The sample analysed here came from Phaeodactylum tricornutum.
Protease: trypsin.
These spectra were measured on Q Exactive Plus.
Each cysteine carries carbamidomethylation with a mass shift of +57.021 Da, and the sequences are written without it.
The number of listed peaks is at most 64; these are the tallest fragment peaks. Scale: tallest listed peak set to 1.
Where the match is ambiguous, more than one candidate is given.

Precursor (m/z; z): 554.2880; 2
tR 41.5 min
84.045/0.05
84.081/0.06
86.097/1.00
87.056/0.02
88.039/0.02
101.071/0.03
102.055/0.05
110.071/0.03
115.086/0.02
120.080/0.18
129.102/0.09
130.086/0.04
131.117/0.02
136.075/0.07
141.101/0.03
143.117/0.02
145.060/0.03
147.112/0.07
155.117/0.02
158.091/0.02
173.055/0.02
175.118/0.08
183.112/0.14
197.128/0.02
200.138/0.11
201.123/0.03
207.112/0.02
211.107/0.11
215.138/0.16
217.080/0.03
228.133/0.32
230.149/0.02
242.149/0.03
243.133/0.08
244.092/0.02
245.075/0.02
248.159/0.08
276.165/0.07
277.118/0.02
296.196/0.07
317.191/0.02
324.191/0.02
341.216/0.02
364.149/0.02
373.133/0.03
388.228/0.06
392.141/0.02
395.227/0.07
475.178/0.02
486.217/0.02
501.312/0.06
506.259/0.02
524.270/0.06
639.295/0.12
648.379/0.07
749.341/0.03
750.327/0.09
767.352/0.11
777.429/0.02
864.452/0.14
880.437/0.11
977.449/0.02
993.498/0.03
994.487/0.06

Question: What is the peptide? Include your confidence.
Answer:
#1 LNIQDEFTK: 99%

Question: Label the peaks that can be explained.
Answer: immonium L/I at 86.097, b2 at 228.133, immonium F at 120.080, y5 at 639.295, a2 at 200.138, b2-NH3 at 211.107, y7 at 880.437, y6 at 767.352, y6-NH3 at 750.327, y1-H2O at 129.102, y2 at 248.159, y1 at 147.112, y3 at 395.227, y8 at 994.487, immonium K-NH3 at 84.081, y4 at 524.270, immonium E at 102.055, immonium E-H2O at 84.045, y1-NH3 at 130.086, int. DE-CO at 217.080, int. QDE at 373.133, y6-H2O at 749.341, immonium Q at 101.071, int. IQ at 242.149, immonium D at 88.039, y4-H2O at 506.259, int. DE at 245.075, int. QD at 244.092, b3 at 341.216, y8-NH3 at 977.449, int. DEF at 392.141, y2-H2O at 230.149, int. IQDE at 486.217, immonium N at 87.056, b3-NH3 at 324.191, int. EF at 277.118